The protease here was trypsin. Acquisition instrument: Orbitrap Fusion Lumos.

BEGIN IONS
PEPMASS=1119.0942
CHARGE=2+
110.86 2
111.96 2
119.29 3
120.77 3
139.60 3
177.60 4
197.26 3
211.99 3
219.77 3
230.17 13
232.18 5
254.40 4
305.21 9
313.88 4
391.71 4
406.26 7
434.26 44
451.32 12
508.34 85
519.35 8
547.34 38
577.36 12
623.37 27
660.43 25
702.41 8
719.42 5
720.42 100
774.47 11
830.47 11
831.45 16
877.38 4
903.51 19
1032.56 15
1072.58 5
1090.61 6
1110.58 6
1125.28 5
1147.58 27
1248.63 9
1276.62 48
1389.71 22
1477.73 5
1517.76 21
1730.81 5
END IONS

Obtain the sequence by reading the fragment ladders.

In neutral form, the 2+ precursor at m/z 1119.0942 has a mass of 2236.174 Da.

y series, C-terminal end first, starting from the mass of water plus a proton (19.018):
y1 451.32: +432.30 = K(+304.21)
y2 508.34: +57.02 = G
y3 623.37: +115.03 = possibly D
y4 720.42: +97.05 = P
y? 1090.61: +370.19 = a gap that this step does not resolve
MH+ exceeds the last y ion by 1146.57, corresponding to a gap that this step does not resolve

The b ions, taken from the N-terminus, build up from a proton (1.007):
b1 434.26: +433.25 = E with the terminal +304.21
b2 547.34: +113.08 = L/I
b3 660.43: +113.09 = L/I
b4 774.47: +114.04 = N
b5 903.51: +129.04 = E
b6 1032.56: +129.05 = E
b7 1147.58: +115.02 = D
b8 1276.62: +129.04 = E
b9 1389.71: +113.09 = L/I
b10 1517.76: +128.05 = Q

Sequence with mass gaps: [TMTpro]-ELLNEEDELQP[115.03 Da]GK[TMTpro]. I and L are not distinguished.

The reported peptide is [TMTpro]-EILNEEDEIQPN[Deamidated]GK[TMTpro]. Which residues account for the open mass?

- N[Deamidated]: calculated 115.027, observed 115.03
Peptide mass: 2236.172 Da (calculated).

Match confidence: 0.99
Matched peaks:
- 451.32: y1
- 508.34: y2
- 623.37: y3
- 720.42: y4
- 1090.61: y7
- 434.26: b1
- 547.34: b2
- 660.43: b3
- 774.47: b4
- 903.51: b5
- 1032.56: b6
- 1147.58: b7
- 1276.62: b8
- 1389.71: b9
- 1517.76: b10
- 702.41: y4-H2O
- 831.45: y5-NH3
- 406.26: a1
- 519.35: a2
- 1248.63: a8
- 1110.58: precursor-NH3++
- 305.21: whole tag